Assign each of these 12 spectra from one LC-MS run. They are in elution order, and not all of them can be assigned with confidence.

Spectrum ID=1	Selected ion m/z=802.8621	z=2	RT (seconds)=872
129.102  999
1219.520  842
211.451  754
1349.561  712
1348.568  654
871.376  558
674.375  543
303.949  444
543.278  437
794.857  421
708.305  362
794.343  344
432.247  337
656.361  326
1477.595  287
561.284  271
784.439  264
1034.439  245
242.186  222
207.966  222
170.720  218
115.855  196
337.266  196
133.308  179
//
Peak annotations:
| m/z | ion |
|---|---|
| 708.305 | y6 |
| 871.376 | y7 +Y |
| 1034.439 | y8 +Y |
| 1219.520 | y10 +GQ |
| 1348.568 | y11 +E |
| 794.343 | p-NH3++ |
| 1349.561 | y11 iso1 |
Possible identities:
- KQEGQYYC[Carbamidomethyl]TASNR: high, 90%
Error: +3.0 ppm
Matched intensity: 37%
From protein: Platelet endothelial cell adhesion molecule (Pecam1, Q08481)
Precursor neutral mass: 1603.710 Da

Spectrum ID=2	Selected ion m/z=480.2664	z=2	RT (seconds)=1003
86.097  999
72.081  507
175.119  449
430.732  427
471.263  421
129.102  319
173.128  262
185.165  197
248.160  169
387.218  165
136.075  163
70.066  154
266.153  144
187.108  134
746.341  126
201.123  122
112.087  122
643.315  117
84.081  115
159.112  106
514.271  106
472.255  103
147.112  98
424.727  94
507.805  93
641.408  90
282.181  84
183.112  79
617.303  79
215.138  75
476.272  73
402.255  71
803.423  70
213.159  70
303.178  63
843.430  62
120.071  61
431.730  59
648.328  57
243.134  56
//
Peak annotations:
| m/z | ion |
|---|---|
| 175.119 | y1 +R |
| 402.255 | y3 +AR |
| 266.153 | y4++ +E |
| 387.218 | y6++ +LE |
| 430.732 | y7++ +S |
| 187.108 | b2 +VS |
| 514.271 | y4-NH3 |
| 643.315 | y5-NH3 |
| 843.430 | y7-NH3 |
| 282.181 | b3-H2O |
| 159.112 | a2 |
| 471.263 | p-H2O++ |
| 173.128 | int SL-CO |
| 183.112 | int SL-H2O |
| 201.123 | int SL |
| 215.138 | int LE-CO |
| 243.134 | int LE |
| 72.081 | imm. V |
| 86.097 | imm. L/I |
| 112.087 | imm. R-NH3 |
Possible identities:
- VSLEEARR: very high, 99%
Error: -1.4 ppm
Matched intensity: 67%
From protein: Nebulin (Neb, A0A571BF58)
Precursor neutral mass: 958.518 Da

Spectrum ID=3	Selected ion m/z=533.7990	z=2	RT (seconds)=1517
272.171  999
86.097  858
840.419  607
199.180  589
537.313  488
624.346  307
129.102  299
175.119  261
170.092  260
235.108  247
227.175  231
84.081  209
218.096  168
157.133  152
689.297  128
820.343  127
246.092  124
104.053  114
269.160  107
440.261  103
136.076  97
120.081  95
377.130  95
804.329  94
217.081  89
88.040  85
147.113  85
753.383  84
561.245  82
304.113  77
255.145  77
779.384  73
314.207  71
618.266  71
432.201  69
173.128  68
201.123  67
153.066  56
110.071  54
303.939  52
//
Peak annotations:
| m/z | ion |
|---|---|
| 175.119 | y1 +R |
| 440.261 | y4 +PPA |
| 537.313 | y5 +P |
| 269.160 | y5++ |
| 624.346 | y6 +S |
| 753.383 | y7 +E |
| 840.419 | y8 +S |
| 227.175 | b2 +IL |
| 314.207 | b3 +S |
| 199.180 | a2 |
| 173.128 | int LS-CO |
| 201.123 | int LS |
| 217.081 | int SE |
| 304.113 | int SES |
| 86.097 | imm. L/I |
Possible identities:
- ILSESPPPAR: very high, 98%
Error: +1.5 ppm
Matched intensity: 51%
From protein: Tripartite motif-containing protein 72 (Trim72, Q1XH17)
Precursor neutral mass: 1065.583 Da

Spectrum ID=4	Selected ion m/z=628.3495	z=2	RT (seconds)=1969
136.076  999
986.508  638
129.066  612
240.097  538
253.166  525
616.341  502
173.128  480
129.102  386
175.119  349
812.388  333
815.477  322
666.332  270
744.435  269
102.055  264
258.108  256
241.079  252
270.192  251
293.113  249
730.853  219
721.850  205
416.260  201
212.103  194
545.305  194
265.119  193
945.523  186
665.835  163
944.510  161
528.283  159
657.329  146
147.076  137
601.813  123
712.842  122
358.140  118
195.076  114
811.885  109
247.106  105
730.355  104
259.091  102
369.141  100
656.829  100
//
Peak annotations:
| m/z | ion |
|---|---|
| 175.119 | y1 +R |
| 986.508 | y9 |
| 270.192 | b2 +LR |
| 253.166 | b2-NH3 |
| 102.055 | imm. E |
Possible identities:
- LRPALGEC[Carbamidomethyl]LAR: low, 60%
- other: low, 40%
Precursor neutral mass: 1254.684 Da
Probably mixed in: EQYEEEQEAKAELQR, 3+, precursor 627.29. Ions: b2 258.108, y3 416.260, y4 545.305, y5 616.341, y6 744.435, y7 815.477, y8 944.510

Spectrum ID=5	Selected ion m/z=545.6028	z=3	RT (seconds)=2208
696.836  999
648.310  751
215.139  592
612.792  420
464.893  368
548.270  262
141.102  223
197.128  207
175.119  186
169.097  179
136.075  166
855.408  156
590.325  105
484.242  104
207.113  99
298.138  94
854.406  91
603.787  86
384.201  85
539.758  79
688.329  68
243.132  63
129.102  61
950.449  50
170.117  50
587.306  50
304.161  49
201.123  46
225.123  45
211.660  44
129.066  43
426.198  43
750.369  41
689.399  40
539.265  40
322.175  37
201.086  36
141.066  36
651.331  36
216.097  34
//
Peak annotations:
| m/z | ion |
|---|---|
| 175.119 | y1 +R |
| 384.201 | y5++ |
| 484.242 | y7++ +AE |
| 548.270 | y8++ +Q |
| 612.792 | y9++ +E |
| 648.310 | y10++ +A |
| 696.836 | y11++ +P |
| 464.893 | y11+++ |
| 243.132 | b2 +EL |
| 587.306 | y4-NH3 |
| 750.369 | y5-NH3 |
| 950.449 | y7-NH3 |
| 539.265 | y8-H2O++ |
| 539.758 | y8-NH3++ |
| 603.787 | y9-H2O++ |
| 688.329 | y11-NH3++ |
| 225.123 | b2-H2O |
| 322.175 | b3-H2O |
| 215.139 | a2 |
| 141.102 | int PA-CO |
| 169.097 | int PA |
| 201.086 | int AE |
| 298.138 | int PAE |
| 426.198 | int PAEQ |
| 136.075 | imm. Y |
Possible identities:
- ELPAEQAEYC[Carbamidomethyl]IRR: very high, 99%
Error: -1.0 ppm
Matched intensity: 82%
From protein: Alpha-actinin-3 (Actn3, O88990)
Precursor neutral mass: 1633.787 Da

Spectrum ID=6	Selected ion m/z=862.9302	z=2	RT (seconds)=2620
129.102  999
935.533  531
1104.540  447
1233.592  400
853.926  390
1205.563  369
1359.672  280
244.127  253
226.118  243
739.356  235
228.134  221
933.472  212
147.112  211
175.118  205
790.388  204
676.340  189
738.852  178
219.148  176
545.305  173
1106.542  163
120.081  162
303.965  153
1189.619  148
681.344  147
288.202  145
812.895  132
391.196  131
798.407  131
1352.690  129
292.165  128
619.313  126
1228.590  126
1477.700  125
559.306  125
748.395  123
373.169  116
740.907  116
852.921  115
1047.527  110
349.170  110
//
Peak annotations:
| m/z | ion |
|---|---|
| 147.112 | y1 +K |
| 349.170 | y3 +SD |
| 1189.619 | y10 |
| 1352.690 | y11 +Y |
| 798.407 | y13++ +DK |
| 373.169 | b3 +EDK |
| 129.102 | y1-H2O |
| 244.127 | y2-H2O |
| 1359.672 | b11-NH3 |
| 853.926 | p-H2O++ |
Possible identities:
- EDKYEEEIKVLSDK: high, 90%
Error: -3.3 ppm
Matched intensity: 32%
From protein: Tropomyosin alpha-1 chain (Tpm1, P58771)
Precursor neutral mass: 1723.846 Da

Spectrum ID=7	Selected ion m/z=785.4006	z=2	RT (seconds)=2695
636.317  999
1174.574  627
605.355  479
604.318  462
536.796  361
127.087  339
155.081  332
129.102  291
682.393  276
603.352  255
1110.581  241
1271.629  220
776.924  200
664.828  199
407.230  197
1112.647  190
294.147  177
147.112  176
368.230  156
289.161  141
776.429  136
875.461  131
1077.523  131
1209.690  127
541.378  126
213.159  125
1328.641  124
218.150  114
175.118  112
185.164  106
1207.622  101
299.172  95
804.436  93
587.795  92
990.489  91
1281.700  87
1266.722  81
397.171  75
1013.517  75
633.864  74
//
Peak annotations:
| m/z | ion |
|---|---|
| 147.112 | y1 +K |
| 294.147 | y2 +M[Oxidation] |
| 407.230 | y3 +L |
| 603.352 | y5 +PV |
| 875.461 | y8 +ASN |
| 990.489 | y9 +D |
| 1077.523 | y10 +S |
| 1174.574 | y11 +P |
| 587.795 | y11++ |
| 1271.629 | y12 +P |
| 636.317 | y12++ |
| 1328.641 | y13 +G |
| 664.828 | y13++ |
| 299.172 | b4 |
| 129.102 | y1-H2O |
| 1110.581 | y11-CH4SO |
| 1207.622 | y12-CH4SO |
| 604.318 | y12-CH4SO++ |
| 127.087 | int GP-CO |
| 155.081 | int GP |
| 185.164 | int VL-CO |
| 213.159 | int VL |
| 397.171 | int PPSD |
Possible identities:
- AGIGPPSDASNPVLM[Oxidation]K: very high, 99%
Error: -0.1 ppm
Matched intensity: 66%
From protein: Titin (Ttn, A2ASS6)
Precursor neutral mass: 1568.787 Da

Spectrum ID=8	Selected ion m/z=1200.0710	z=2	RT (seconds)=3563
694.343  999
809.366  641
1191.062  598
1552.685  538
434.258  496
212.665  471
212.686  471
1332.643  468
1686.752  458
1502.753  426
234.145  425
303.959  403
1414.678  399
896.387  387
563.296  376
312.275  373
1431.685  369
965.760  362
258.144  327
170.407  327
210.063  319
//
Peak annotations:
| m/z | ion |
|---|---|
| 234.145 | y2 +SK |
| 434.258 | y4 +TV |
| 563.296 | y5 +E |
| 258.144 | b2 +EK |
| 1191.062 | p-H2O++ |
Possible identities:
- EKSEMKM[Oxidation]EIDDLASNVETVSK: very low, 35%
- EKSEM[Oxidation]KMEIDDLASNVETVSK: very low, 25%
- other: low, 40%
These differ only in where the modification sits.
Precursor neutral mass: 2398.127 Da

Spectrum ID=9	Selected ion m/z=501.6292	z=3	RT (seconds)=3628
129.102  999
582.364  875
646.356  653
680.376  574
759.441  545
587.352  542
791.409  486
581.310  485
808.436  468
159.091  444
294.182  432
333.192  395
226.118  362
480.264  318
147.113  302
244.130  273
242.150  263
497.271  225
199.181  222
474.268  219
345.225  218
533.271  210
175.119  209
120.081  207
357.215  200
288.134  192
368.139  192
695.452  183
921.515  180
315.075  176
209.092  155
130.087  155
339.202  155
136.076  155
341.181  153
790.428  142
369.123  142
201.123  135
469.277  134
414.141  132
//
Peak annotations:
| m/z | ion |
|---|---|
| 147.113 | y1 +K |
| 294.182 | y2 +F |
| 480.264 | y3 +W |
| 581.310 | y4 +T |
| 680.376 | y5 +V |
| 808.436 | y6 +Q |
| 921.515 | y7 +I |
| 242.150 | b5++ |
| 582.364 | b6 +V |
| 695.452 | b7 +I |
| 129.102 | y1-H2O |
| 130.087 | y1-NH3 |
| 790.428 | y6-H2O |
| 791.409 | y6-NH3 |
| 201.123 | int VT |
| 288.134 | int TW |
| 341.181 | int GSPV |
| 120.081 | imm. F |
| 159.091 | imm. W |
Possible identities:
- LKGSPVIQVTWFK: very high, 99%
Error: +0.1 ppm
Matched intensity: 56%
From protein: Titin (Ttn, A2ASS6)
Precursor neutral mass: 1501.866 Da

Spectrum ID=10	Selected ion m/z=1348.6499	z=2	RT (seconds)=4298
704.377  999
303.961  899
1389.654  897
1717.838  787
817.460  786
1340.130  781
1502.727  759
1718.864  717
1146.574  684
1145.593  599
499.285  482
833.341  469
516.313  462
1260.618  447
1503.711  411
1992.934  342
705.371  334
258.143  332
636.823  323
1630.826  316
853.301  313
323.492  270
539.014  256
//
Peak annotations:
| m/z | ion |
|---|---|
| 516.313 | y4 |
| 704.377 | y6 +GM |
| 817.460 | y7 +L |
| 1145.593 | y10 +EQA |
| 1260.618 | y11 +D |
| 1389.654 | y12 +E |
| 1502.727 | y13 +I |
| 1630.826 | y14 +K |
| 1992.934 | b17 |
| 258.143 | y2-NH3 |
| 499.285 | y4-NH3 |
| 833.341 | b7-H2O |
| 1340.130 | p-NH3++ |
Possible identities:
- EFEMSNLQSKIEDEQALGMQLQK: high, 90%
Error: +0.7 ppm
Matched intensity: 61%
Precursor neutral mass: 2695.285 Da

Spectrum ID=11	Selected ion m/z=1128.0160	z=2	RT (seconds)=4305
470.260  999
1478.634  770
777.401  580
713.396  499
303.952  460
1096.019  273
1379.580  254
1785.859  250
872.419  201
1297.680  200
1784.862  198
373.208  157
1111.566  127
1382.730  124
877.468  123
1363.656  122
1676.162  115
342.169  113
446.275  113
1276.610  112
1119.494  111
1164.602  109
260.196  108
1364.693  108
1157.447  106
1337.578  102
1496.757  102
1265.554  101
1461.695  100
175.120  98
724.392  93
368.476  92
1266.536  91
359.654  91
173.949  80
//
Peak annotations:
| m/z | ion |
|---|---|
| 260.196 | y2 +LK |
| 446.275 | y3 +W |
| 777.401 | y6 +PSM[Oxidation] |
| 1379.580 | b12 |
| 1478.634 | b13 +V |
| 713.396 | y6-CH4SO |
| 1096.019 | p-CH4SO++ |
| 1119.494 | p-NH3++ |
Possible identities:
- AASFEC[Carbamidomethyl]EVSHFNVPSM[Oxidation]WLK: low, 60%
- other: low, 40%
Precursor neutral mass: 2254.017 Da

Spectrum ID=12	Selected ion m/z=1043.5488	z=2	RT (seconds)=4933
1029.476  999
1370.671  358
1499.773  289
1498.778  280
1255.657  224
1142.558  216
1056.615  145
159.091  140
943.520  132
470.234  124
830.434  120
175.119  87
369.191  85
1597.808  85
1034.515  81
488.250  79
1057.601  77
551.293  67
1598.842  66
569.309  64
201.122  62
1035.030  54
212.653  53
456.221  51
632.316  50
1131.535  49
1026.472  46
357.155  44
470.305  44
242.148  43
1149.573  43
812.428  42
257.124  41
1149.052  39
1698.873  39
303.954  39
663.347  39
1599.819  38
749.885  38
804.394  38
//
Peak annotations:
| m/z | ion |
|---|---|
| 175.119 | y1 +R |
| 1057.601 | y9 |
| 1598.842 | y13 |
| 1029.476 | b8 |
| 1142.558 | b9 +L |
| 1255.657 | b10 +I |
| 1498.778 | b12 +NE |
| 749.885 | b12++ |
| 470.234 | b4-H2O |
| 1035.030 | p-NH3++ |
| 257.124 | int QQ |
| 1499.773 | b12 iso1 |
Possible identities:
- TKEEEQQRLINELTAQR: moderate, 70%
- other: very low, 30%
Precursor neutral mass: 2085.083 Da

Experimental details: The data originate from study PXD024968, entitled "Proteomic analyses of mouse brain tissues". The sample was obtained from Mus musculus. The peptides come from proteins digested with trypsin. MS2 spectra: HCD, acquired on Q Exactive HF.